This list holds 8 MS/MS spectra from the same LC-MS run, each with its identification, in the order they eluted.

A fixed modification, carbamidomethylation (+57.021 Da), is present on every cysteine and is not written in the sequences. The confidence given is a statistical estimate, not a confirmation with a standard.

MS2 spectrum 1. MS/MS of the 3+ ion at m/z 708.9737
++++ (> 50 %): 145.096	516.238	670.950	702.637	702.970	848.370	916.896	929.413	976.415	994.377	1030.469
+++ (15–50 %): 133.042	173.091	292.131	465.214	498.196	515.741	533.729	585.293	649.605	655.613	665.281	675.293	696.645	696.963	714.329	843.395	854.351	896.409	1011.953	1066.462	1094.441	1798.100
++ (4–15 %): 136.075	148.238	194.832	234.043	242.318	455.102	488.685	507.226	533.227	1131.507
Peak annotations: {"133.042": "immonium C(cam)", "145.096": "a2", "173.091": "b2", "292.131": "y2", "465.214": "y7^2+", "488.685": "b10-H2O^2+", "507.226": "y8-NH3^2+", "515.741": "y8^2+", "516.238": "y8^2+ M+1", "585.293": "y4", "702.637": "parent-NH3^3+", "702.970": "parent-NH3^3+ M+1", "714.329": "y5", "929.413": "y7", "994.377": "b10", "1030.469": "y8"}
Possible sequences:
1) TACSRSCGGGVTSQERHCL as its M+2 isotope	90%
Bonds covered: 7 of 18
Organism: Mus musculus
Residues whose order the peaks leave open: T1-A2, C3-G10, S13-Q14, R16-H17, C18-L19

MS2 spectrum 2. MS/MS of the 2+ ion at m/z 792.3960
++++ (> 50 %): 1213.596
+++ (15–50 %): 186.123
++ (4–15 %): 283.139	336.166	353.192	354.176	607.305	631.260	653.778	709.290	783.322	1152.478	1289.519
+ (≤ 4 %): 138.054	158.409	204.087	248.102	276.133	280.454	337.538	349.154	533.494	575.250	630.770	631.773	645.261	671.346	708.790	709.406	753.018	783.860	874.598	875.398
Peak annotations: {"186.123": "int. GK", "349.154": "y3", "353.192": "b4-H2O", "354.176": "b4-NH3", "575.250": "y5", "607.305": "y11^2+", "671.346": "y12^2+", "709.406": "b7", "875.398": "y8", "1213.596": "y11"}
Possible sequences:
1) ANGKPQIRSGPECGL	90%
Bonds covered: 5 of 14
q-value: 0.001
Organism: Mus musculus
Residues whose order the peaks leave open: A1-G3, P5-I7, R8-G10, P11-E12, C13-L15

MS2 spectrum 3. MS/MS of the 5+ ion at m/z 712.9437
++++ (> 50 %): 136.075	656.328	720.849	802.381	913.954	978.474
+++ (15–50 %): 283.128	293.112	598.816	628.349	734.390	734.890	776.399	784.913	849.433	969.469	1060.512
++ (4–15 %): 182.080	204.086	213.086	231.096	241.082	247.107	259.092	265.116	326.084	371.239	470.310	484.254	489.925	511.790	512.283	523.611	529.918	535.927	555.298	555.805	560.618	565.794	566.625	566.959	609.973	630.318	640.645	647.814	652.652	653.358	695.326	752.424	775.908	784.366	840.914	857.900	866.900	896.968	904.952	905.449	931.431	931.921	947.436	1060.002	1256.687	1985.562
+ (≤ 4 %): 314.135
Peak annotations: {"136.075": "immonium Y", "182.080": "y1", "213.086": "int. PD", "231.096": "int. TE", "241.082": "int. EE-H2O", "259.092": "int. EE", "265.116": "y2-H2O", "283.128": "y2", "293.112": "int. EY", "314.135": "int. PDT", "371.239": "int. NKK", "470.310": "int. VNKK", "489.925": "b12^3+", "511.790": "y9^2+", "523.611": "b13^3+", "555.298": "y10^2+", "555.805": "b9-NH3^2+", "566.625": "b14^3+", "566.959": "b14^3+ M+1", "598.816": "y11^2+", "628.349": "b10^2+", "647.814": "y12-NH3^2+", "652.652": "b16^3+", "653.358": "y5", "656.328": "y12^2+", "720.849": "y13^2+", "734.390": "b12^2+", "734.890": "b12^2+ M+1", "752.424": "y6", "775.908": "b13-H2O^2+", "776.399": "b13-NH3^2+", "784.913": "b13^2+", "802.381": "y14^2+", "840.914": "b14-NH3^2+", "849.433": "b14^2+", "857.900": "y15-H2O^2+", "866.900": "y15^2+", "904.952": "b15-H2O^2+", "905.449": "b15-NH3^2+", "913.954": "b15^2+", "931.431": "y16^2+", "978.474": "b16^2+", "1060.002": "b17^2+", "1060.512": "b17^2+ M+1"}
Possible sequences:
1) KLQKASERWQPDTEEEYEDSSGNVVNKKTY as its M+2 isotope	99%
Bonds covered: 15 of 29
Organism: Mus musculus
Residues whose order the peaks leave open: K1-Q10, P11-D12, G22-V24, N26-K28

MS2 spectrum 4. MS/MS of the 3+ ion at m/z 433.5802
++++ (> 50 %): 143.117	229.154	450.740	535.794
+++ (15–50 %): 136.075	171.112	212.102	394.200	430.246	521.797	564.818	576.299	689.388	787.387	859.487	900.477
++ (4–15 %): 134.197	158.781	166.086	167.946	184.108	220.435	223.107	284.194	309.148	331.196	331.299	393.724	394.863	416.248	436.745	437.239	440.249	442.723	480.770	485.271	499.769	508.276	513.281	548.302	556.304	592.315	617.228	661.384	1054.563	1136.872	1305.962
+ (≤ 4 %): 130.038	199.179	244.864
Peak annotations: {"143.117": "a2", "171.112": "b2", "184.108": "int. PN-CO", "212.102": "int. PN", "229.154": "y2", "284.194": "b3", "430.246": "b8^2+", "440.249": "y4", "508.276": "y9^2+", "535.794": "b10^2+", "556.304": "y10-NH3^2+", "564.818": "y10^2+", "576.299": "int. PRGQH", "859.487": "b8"}
Possible sequences:
1) GLLPRGQHPNPL	85%
Bonds covered: 4 of 11
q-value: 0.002
Organism: Mus musculus
Residues whose order the peaks leave open: G1-L2, P4-H8, P9-N10, P11-L12

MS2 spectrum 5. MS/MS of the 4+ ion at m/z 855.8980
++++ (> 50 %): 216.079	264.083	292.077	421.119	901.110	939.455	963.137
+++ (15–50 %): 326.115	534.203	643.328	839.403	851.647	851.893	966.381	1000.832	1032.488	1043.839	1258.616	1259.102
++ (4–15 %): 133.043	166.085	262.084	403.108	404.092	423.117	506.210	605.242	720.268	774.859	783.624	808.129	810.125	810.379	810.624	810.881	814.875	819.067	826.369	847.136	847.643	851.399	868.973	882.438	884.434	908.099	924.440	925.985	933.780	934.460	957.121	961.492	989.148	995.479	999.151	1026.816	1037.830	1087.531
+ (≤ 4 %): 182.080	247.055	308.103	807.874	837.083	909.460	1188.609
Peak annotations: {"133.043": "a1", "166.085": "y1", "262.084": "int. TC", "264.083": "a2", "292.077": "b2", "308.103": "y2-H2O", "326.115": "y2", "403.108": "b3-H2O", "421.119": "b3", "506.210": "a4", "534.203": "b4", "605.242": "b5", "720.268": "b6", "819.067": "b22^3+", "826.369": "y14^2+", "839.403": "y22^3+", "851.399": "parent-H2O^4+", "851.647": "parent-NH3^4+", "851.893": "parent-NH3^4+ M+1", "901.110": "y24^3+", "939.455": "y25^3+", "963.137": "y26^3+", "966.381": "y8", "1000.832": "y27^3+", "1032.488": "b28^3+", "1043.839": "y28^3+", "1087.531": "y29^3+", "1258.616": "y22^2+"}
Possible sequences:
1) CMELAN(deam)GKPQIRSGPECGLARKPPEESTCF	90%
Bonds covered: 11 of 29
Organism: Mus musculus
Residues whose order the peaks leave open: G7-K8, P9-E16, C17-K22, P23-T28

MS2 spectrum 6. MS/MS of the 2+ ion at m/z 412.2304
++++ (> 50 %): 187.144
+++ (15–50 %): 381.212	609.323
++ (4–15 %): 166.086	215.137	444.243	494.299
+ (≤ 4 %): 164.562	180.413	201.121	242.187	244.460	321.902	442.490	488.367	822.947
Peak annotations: {"166.086": "y1", "187.144": "a2", "215.137": "b2", "242.187": "int. IK", "381.212": "y3", "444.243": "int. DIKS", "494.299": "y4", "609.323": "y5"}
Possible sequences:
1) TIDIKSF	98%
Bonds covered: 4 of 6
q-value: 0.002
Organism: Mus musculus
Residues whose order the peaks leave open: T1-I2, K5-S6

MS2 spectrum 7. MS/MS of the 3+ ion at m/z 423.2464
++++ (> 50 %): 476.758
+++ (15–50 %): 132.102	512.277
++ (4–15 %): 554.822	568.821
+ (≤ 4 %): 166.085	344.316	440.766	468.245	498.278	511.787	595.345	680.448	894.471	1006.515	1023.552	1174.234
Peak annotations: {"132.102": "y1", "468.245": "b8-NH3^2+", "476.758": "b8^2+", "512.277": "b9^2+", "568.821": "b10^2+", "595.345": "b4-NH3", "1006.515": "b9-NH3", "1023.552": "b9"}
Possible sequences:
1) RRWLPAGDALL	90%
Bonds covered: 3 of 10
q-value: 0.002
Organism: Mus musculus
Residues whose order the peaks leave open: R1-D8

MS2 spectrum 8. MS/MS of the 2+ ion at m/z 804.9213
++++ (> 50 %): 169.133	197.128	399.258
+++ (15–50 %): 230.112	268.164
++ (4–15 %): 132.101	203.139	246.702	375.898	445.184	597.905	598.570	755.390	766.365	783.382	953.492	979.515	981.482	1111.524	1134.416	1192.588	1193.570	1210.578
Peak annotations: {"132.101": "y1", "169.133": "int. VP-CO", "197.128": "int. VP", "203.139": "y2", "230.112": "b2", "268.164": "int. PVA", "399.258": "y4", "445.184": "int. CQGV", "1111.524": "b10", "1192.588": "b11-H2O", "1193.570": "b11-NH3", "1210.578": "b11"}
Possible sequences:
1) TQPTPIQCQGVPVAL	90%
Bonds covered: 5 of 14
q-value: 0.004
Organism: Mus musculus
Residues whose order the peaks leave open: T1-Q2, P3-G10, P12-V13

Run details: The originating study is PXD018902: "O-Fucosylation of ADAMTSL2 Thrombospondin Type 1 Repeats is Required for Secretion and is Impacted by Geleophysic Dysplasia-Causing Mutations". The sample comes from Mus musculus. The digest was prepared with chymotrypsin. Fragmentation was carried out by HCD, with Q Exactive as the instrument.